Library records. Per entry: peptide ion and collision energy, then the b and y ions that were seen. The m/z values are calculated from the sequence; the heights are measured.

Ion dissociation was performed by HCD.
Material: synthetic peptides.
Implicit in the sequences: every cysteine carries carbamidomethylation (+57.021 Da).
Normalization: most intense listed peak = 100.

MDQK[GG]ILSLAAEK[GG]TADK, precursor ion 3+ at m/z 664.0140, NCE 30
147.113 : 11 y1
247.075 : 14 b2
262.140 : 14 y2
333.177 : 12 y3
338.685 : 2 y5++
365.681 : 5 b5++
375.133 : 8 b3
403.206 : 6 y6++
422.223 : 4 b6++
434.225 : 29 y4
438.725 : 19 y7++
465.739 : 10 b7++
474.243 : 22 y8++
522.281 : 5 b8++
530.785 : 9 y9++
557.800 : 4 b9++
574.301 : 7 y10++
617.271 : 14 b4
630.843 : 5 y11++
676.362 : 39 y5
687.385 : 4 y12++
730.355 : 30 b5
805.405 : 50 y6
808.454 : 9 y13++
843.439 : 14 b6
864.951 : 2 b14++
872.484 : 4 y14++
876.442 : 100 y7
929.997 : 7 y15++
930.471 : 29 b7
947.479 : 84 y8
1043.555 : 6 b8
1060.563 : 13 y9
1114.593 : 4 b9
1147.595 : 23 y10
1185.630 : 2 b10
1260.679 : 7 y11
1373.763 : 2 y12

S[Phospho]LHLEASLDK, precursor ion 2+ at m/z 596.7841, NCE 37
147.113 : 90 y1
262.140 : 100 y2
375.224 : 19 y3
418.149 : 21 b3
456.743 : 59 y8++
462.256 : 21 y4
513.285 : 2 y9++
531.233 : 3 b4
533.293 : 30 y5
660.275 : 5 b5
662.336 : 43 y6
731.312 : 2 b6
775.420 : 75 y7
818.344 : 2 b7
912.479 : 10 y8

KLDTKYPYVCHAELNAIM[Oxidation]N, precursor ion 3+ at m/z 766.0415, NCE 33
133.061 : 51 y1
242.186 : 6 b2
280.096 : 100 y2
357.213 : 17 b3
393.180 : 4 y3
458.261 : 6 b4
554.805 : 2 b9++
578.260 : 3 y5
586.356 : 16 b5
703.350 : 8 b11++
738.869 : 15 b12++
749.419 : 20 b6
803.390 : 26 b13++
859.932 : 14 b14++
916.954 : 30 b15++
952.472 : 48 b16++
970.456 : 5 y16++
1009.014 : 11 b17++
1009.535 : 13 b8
1084.511 : 8 y18++
1108.604 : 5 b9
1268.634 : 4 b10

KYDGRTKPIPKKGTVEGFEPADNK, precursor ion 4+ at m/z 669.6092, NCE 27
147.113 : 20 y1
261.156 : 60 y2
272.640 : 20 y5++
524.307 : 13 b14+++
544.273 : 87 y5
557.330 : 67 b15+++
600.344 : 60 b16+++
619.351 : 20 b17+++
668.374 : 27 b18+++
673.315 : 13 y6
706.922 : 13 b12++
711.388 : 100 b19+++
743.739 : 13 b20+++
767.418 : 13 b21+++
805.760 : 53 b22+++
820.384 : 20 y7
835.491 : 13 b15++
843.775 : 20 b23+++
849.778 : 80 y23+++
877.405 : 40 y8
1002.057 : 13 b18++
1006.448 : 33 y9
1066.579 : 40 b19++
1263.585 : 7 y12

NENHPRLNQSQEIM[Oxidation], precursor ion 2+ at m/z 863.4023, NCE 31
166.053 : 31 y1
244.093 : 15 b2
279.137 : 30 y2
495.195 : 36 b4
659.816 : 22 b11++
684.838 : 11 y11++
724.337 : 100 b12++
741.860 : 10 y12++
748.349 : 6 b6
780.879 : 31 b13++
1103.534 : 8 b9
1190.566 : 11 b10
1231.610 : 33 y10
1318.625 : 6 b11
1447.667 : 14 b12

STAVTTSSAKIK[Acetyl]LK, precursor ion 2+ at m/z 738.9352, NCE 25
147.113 : 22 y1
189.087 : 5 b2
260.124 : 33 b3
260.197 : 13 y2
359.193 : 25 b4
430.302 : 18 y3
460.240 : 14 b5
509.319 : 5 y9++
543.386 : 14 y4
559.843 : 46 y10++
609.377 : 52 y11++
644.895 : 58 y12++
665.882 : 7 b13++
671.481 : 14 y5
695.419 : 6 y13++
742.519 : 20 y6
829.551 : 29 y7
916.583 : 53 y8
1017.630 : 55 y9
1047.568 : 15 b11
1118.678 : 100 y10
1217.746 : 24 y11
1288.783 : 13 y12
1330.758 : 21 b13

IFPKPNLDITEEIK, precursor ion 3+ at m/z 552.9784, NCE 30
147.113 : 13 y1
260.197 : 12 y2
261.160 : 28 b2
389.239 : 2 y3
518.282 : 5 y4
586.314 : 45 y10++
619.330 : 20 y5
650.361 : 26 y11++
697.403 : 2 b6
698.888 : 68 y12++
732.414 : 14 y6
772.422 : 19 y13++
847.441 : 16 y7
925.514 : 4 b8
960.525 : 7 y8
1074.568 : 6 y9
1171.620 : 100 y10
1299.715 : 2 y11

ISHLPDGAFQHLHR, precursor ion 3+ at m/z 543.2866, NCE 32
175.119 : 29 y1
201.123 : 8 b2
281.664 : 5 y4++
312.178 : 14 y2
338.182 : 48 b3
345.693 : 2 y5++
419.228 : 4 y6++
425.262 : 12 y3
451.266 : 10 b4
454.746 : 2 y7++
483.257 : 24 y8++
540.770 : 10 y9++
562.321 : 23 y4
589.297 : 100 y10++
645.839 : 25 y11++
690.379 : 12 y5
714.368 : 6 y12++
720.367 : 4 b7
757.884 : 3 y13++
791.405 : 7 b8
837.448 : 8 y6
908.485 : 2 y7
938.473 : 3 b9
965.506 : 8 y8
1080.533 : 7 y9
1177.586 : 8 y10